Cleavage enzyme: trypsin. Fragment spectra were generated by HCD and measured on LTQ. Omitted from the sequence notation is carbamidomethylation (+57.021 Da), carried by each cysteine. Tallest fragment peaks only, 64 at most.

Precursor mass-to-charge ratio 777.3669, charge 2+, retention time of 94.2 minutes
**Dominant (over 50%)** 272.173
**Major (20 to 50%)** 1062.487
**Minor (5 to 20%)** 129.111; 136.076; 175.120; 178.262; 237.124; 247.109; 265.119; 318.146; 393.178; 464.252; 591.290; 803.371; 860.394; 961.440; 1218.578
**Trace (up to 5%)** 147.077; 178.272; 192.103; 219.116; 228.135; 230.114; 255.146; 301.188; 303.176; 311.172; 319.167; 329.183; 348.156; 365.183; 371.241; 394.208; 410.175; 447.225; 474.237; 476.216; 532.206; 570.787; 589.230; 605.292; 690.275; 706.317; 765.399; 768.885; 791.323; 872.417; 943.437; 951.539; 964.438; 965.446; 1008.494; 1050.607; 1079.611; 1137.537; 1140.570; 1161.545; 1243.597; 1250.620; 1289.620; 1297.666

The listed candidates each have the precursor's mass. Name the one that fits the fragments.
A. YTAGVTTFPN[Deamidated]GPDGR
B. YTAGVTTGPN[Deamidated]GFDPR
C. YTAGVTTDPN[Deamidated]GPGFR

Answer: B (YTAGVTTGPN[Deamidated]GFDPR).

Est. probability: 99%
Ion assignments:
- 136.076: imm Y
- 175.120: y1
- 228.135: int(AGV)
- 230.114: int(TAG)
- 237.124: a2
- 247.109: b2-H2O
- 255.146: y2-NH3
- 265.119: b2
- 272.173: y2
- 318.146: b3-H2O
- 329.183: int(TAGV)
- 365.183: a4
- 393.178: b4
- 474.237: b5-H2O
- 532.206: int(PN[Deamidated]GFD)
- 591.290: y5
- 706.317: y6
- 803.371: y7
- 860.394: y8
- 943.437: y9-H2O
- 961.440: y9
- 1062.487: y10
- 1218.578: y12
- 1289.620: y13